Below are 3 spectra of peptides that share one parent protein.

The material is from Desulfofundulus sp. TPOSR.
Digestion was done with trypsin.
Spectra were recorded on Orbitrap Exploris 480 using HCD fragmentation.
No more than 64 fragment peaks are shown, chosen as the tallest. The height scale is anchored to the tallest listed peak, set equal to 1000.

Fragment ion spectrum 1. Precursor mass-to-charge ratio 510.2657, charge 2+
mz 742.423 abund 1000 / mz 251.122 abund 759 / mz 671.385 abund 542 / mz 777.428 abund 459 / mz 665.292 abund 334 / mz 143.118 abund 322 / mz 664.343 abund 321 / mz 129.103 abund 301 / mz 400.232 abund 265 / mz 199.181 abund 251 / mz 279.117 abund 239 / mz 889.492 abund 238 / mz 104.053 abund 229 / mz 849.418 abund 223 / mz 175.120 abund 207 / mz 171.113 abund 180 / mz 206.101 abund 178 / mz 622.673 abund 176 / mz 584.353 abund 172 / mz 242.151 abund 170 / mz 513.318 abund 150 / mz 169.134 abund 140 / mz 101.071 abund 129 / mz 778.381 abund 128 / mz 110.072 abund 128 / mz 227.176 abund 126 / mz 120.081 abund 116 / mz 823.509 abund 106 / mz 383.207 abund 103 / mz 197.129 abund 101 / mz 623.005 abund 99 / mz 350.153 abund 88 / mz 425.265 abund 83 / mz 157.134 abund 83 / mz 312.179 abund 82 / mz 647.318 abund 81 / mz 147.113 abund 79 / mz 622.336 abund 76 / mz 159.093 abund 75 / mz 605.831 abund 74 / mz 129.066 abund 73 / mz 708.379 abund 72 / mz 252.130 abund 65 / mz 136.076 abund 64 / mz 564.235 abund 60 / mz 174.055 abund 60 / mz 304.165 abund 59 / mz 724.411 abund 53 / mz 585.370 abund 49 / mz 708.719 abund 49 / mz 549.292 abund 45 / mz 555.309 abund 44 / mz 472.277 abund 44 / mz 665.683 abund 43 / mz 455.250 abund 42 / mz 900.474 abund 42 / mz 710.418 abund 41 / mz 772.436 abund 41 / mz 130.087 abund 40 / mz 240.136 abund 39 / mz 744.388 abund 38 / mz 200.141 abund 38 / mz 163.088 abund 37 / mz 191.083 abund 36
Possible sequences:
  GIAITMEER	99%
Assigned peaks:
m/z 104.053: immonium M
m/z 143.118: a2
m/z 171.113: b2
m/z 175.120: y1
m/z 242.151: b3
m/z 304.165: y2
m/z 665.292: y5
m/z 778.381: y6
m/z 849.418: y7

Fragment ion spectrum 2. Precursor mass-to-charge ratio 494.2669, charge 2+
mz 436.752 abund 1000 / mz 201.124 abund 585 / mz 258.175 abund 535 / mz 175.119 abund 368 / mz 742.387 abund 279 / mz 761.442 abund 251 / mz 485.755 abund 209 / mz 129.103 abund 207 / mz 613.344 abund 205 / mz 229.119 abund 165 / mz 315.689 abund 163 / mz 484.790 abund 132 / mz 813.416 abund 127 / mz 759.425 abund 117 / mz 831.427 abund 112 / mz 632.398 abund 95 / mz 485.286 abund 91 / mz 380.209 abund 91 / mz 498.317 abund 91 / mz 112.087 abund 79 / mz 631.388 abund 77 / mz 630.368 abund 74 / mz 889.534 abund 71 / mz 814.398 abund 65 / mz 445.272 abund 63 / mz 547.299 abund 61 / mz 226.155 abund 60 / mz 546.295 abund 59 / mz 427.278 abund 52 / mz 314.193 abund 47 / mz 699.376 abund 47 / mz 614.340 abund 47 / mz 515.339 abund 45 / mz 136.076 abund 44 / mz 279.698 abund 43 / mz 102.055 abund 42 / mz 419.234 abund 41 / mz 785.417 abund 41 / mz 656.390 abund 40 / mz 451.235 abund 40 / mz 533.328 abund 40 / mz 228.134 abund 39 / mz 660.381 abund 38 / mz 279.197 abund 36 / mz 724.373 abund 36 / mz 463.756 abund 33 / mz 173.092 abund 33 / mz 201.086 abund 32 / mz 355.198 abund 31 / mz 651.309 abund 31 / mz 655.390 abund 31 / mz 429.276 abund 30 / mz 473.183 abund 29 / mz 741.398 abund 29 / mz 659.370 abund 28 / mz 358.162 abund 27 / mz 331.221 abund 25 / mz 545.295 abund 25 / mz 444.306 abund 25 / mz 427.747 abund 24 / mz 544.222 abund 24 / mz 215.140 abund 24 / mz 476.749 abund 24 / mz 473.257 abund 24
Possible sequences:
  DLEDALRR	99%
Assigned peaks:
m/z 102.055: immonium E
m/z 112.087: immonium R-NH3
m/z 175.119: y1
m/z 201.124: a2
m/z 229.119: b2
m/z 258.175: y4^2+
m/z 314.193: y2-NH3
m/z 315.689: y5^2+
m/z 331.221: y2
m/z 358.162: b3
m/z 380.209: y6^2+
m/z 427.278: y3-NH3
m/z 427.747: y7-H2O^2+
m/z 436.752: y7^2+
m/z 444.306: y3
m/z 473.183: b4
m/z 485.755: precursor-NH3^2+
m/z 498.317: y4-NH3
m/z 515.339: y4
m/z 544.222: b5
m/z 613.344: y5-NH3
m/z 630.368: y5
m/z 741.398: y6-H2O
m/z 742.387: y6-NH3
m/z 785.417: a7
m/z 813.416: b7

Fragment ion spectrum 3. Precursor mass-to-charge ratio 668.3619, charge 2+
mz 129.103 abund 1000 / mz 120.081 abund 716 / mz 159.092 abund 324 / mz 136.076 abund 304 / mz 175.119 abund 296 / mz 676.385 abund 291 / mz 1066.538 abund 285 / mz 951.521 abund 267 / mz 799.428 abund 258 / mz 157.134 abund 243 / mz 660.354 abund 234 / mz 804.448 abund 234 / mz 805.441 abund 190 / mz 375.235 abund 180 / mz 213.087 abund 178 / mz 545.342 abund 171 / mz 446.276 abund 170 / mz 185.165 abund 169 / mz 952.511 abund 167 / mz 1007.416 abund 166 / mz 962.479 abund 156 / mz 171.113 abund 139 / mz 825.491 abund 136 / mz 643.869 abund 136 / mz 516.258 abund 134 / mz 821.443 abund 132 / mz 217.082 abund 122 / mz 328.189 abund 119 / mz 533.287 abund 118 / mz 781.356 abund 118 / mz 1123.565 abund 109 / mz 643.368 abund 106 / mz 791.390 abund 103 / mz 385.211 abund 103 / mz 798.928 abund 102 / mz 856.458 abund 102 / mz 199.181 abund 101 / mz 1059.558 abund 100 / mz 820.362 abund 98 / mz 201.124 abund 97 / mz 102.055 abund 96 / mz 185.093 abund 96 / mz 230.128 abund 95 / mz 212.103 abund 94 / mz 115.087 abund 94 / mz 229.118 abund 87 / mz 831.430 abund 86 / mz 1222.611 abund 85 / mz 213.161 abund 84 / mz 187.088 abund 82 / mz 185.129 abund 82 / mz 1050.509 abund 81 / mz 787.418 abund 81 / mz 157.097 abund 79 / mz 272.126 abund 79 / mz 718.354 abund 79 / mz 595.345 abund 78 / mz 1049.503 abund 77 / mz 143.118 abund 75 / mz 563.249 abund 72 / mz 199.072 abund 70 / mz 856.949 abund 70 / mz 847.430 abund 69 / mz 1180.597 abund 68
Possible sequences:
  LGVDFQMVTVAR	99%
Assigned peaks:
m/z 120.081: immonium F
m/z 143.118: a2
m/z 171.113: b2
m/z 175.119: y1
m/z 272.126: internal-GVD
m/z 385.211: b4
m/z 446.276: y4
m/z 545.342: y5
m/z 676.385: y6
m/z 787.418: y7-NH3
m/z 791.390: b7
m/z 804.448: y7
m/z 951.521: y8
m/z 1049.503: y9-NH3
m/z 1050.509: y9-NH3 13C
m/z 1066.538: y9
m/z 1222.611: y11

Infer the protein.
RsbT co-antagonist protein RsbR (SAMN02745219_01309, A0A1M6EWU7, Desulfofundulus thermosubterraneus).

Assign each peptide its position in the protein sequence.
LGVDFQMVTVAR (195-206), DLEDALRR (207-214), GIAITMEER (215-223).

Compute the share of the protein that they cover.
Coverage 12% (29/247 residues).